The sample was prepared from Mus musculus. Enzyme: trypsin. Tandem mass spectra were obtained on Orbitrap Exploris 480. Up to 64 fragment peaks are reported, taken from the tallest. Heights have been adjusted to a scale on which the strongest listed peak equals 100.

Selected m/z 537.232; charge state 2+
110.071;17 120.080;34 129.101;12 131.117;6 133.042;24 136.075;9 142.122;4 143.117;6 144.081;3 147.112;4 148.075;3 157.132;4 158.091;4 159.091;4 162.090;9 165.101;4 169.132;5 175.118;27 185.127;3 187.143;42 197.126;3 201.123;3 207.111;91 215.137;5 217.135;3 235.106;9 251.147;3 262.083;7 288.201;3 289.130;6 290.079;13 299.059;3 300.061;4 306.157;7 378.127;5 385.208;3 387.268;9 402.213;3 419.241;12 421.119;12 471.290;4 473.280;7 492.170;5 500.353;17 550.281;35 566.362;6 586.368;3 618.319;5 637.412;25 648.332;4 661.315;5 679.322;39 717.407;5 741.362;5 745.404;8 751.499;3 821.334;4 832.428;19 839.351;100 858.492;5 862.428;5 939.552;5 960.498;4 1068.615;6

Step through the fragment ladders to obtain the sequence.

Taking the precursor at m/z 537.232 with its charge of 2+, we get a neutral mass of 1072.449 Da.

Beginning at water plus a proton (19.018), read the y ions from the C-terminus:
y1 175.118: +156.100 = R
y2 306.157: +131.039 = M
y3 419.241: +113.084 = L/I
y4 550.281: +131.040 = M
y5 679.322: +129.041 = E
y6 839.351: +160.029 = C(+57.02)
Spacing between the final y ion and MH+: 234.11 = a gap that could be A + Y, or F + S, or H + P

Sequence with mass gaps: [gap 234.11]C(cam)EMLMR. Read L as L or I.

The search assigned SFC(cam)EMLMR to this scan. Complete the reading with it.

234.11 Da is SF, whose residues add up to 234.100.
The peptide's calculated mass is 1072.450 Da.

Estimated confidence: 0.99
Identified fragments:
mz,ion
839.351,y6
207.111,a2
679.322,y5
550.281,y4
120.080,immonium F
175.118,y1
133.042,immonium C(cam)
290.079,int C(cam)E
419.241,y3
421.119,int C(cam)EM
235.106,b2
306.157,y2
262.083,int C(cam)E-CO
289.130,y2-NH3
661.315,y5-H2O
821.334,y6-H2O
158.091,y1-NH3
402.213,y3-NH3